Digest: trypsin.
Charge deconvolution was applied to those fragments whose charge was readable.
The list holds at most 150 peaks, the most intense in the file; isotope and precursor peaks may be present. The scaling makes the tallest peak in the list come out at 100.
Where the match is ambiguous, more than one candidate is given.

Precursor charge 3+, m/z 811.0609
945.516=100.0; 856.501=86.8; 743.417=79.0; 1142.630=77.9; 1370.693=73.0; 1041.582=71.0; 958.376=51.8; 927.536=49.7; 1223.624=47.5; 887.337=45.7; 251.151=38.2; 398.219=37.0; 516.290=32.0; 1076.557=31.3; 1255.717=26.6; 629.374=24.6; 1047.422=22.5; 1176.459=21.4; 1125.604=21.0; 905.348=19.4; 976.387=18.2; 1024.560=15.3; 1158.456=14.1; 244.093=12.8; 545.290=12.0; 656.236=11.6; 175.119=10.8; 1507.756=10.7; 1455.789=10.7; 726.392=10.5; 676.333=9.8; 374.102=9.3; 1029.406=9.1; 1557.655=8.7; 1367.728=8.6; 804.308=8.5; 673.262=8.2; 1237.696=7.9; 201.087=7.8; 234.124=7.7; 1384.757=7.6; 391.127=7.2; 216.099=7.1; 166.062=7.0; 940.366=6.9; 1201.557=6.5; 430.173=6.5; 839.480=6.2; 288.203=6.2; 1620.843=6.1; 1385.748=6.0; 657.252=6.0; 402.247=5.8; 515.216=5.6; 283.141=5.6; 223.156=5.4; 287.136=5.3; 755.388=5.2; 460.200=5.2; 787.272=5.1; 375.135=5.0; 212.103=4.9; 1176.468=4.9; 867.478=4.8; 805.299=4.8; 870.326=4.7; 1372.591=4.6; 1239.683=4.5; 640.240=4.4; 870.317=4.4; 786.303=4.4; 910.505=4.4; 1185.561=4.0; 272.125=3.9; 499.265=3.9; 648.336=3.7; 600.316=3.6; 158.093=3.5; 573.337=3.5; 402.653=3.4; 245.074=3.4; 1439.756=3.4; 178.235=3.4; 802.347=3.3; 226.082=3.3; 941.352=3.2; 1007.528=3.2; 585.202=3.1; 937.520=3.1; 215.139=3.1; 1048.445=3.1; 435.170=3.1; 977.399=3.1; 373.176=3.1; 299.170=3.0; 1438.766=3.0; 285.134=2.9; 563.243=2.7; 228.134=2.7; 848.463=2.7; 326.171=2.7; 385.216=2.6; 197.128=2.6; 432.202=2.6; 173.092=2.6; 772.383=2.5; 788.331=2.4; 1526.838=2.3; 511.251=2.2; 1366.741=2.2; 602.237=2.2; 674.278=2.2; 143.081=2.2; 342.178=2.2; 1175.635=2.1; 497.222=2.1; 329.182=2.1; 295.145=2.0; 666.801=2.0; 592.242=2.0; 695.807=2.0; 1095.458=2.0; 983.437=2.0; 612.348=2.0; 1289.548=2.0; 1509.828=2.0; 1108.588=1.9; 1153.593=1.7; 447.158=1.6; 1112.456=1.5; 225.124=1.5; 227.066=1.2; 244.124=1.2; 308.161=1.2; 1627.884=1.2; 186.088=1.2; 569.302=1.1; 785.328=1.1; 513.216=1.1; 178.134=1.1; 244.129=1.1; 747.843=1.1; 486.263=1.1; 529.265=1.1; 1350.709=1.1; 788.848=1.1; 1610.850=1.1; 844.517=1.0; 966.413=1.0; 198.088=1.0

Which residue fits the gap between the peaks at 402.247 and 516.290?
Delta = 114.043; match: asparagine (N) (residue mass 114.043).

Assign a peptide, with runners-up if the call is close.
1. QDM(+15.99)PNAMTAAELTNALNLNNLR (confidence 99%)

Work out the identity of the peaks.
- 856.50: y7
- 743.42: y6
- 1142.63: y10
- 1041.58: y9
- 958.38: b9-H2O
- 927.54: y8
- 887.34: b8-H2O
- 516.29: y4
- 1255.72: y11
- 629.37: y5
- 1047.42: b10
- 1125.60: y10-NH3
- 905.35: b8
- 976.39: b9
- 1024.56: y9-NH3
- 1158.46: b11-H2O
- 244.09: b2
- 656.24: b6-NH3
- 175.12: y1
- 1455.79: y13
- 726.39: y6-NH3
- 374.10: b3-NH3
- 1029.41: b10-H2O
- 1367.73: y12-NH3
- 804.31: b7
- 673.26: b6
- 1237.70: y11-H2O
- 201.09: int AE
- 1384.76: y12
- 391.13: b3
- 216.10: a2
- 430.17: int M(+15.99)PNA
- 839.48: y7-NH3
- 288.20: y2
- 402.25: y3
- 283.14: int PNA
- 287.14: int TNA
- 787.27: b7-NH3
- 212.10: int PN
- 1176.47: b11
- 1372.59: b13-H2O
- 910.51: y8-NH3
- 272.13: int AAE
- 499.27: y4-NH3
- 158.09: y1-NH3
- 1439.76: y13-NH3 M+1
- 226.08: b2-H2O
- 585.20: b5-NH3
- 215.14: int LT
- 373.18: int TAAE
- 299.17: int NAL
- 1438.77: y13-NH3
- 228.13: int LN
- 385.22: y3-NH3
- 197.13: int LT-H2O
- 173.09: int TA
- 1526.84: y14
- 1366.74: y12-H2O
- 143.08: int AA
- 342.18: int NLN
- 329.18: int LTN
- 612.35: y5-NH3
- 1289.55: b12
- 227.07: b2-NH3
- 1627.88: y15
- 186.09: int NA
- 244.13: int TAA
- 1610.85: y15-NH3

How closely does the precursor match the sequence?
The error is -0.9 ppm, given a calculated m/z of 811.0617.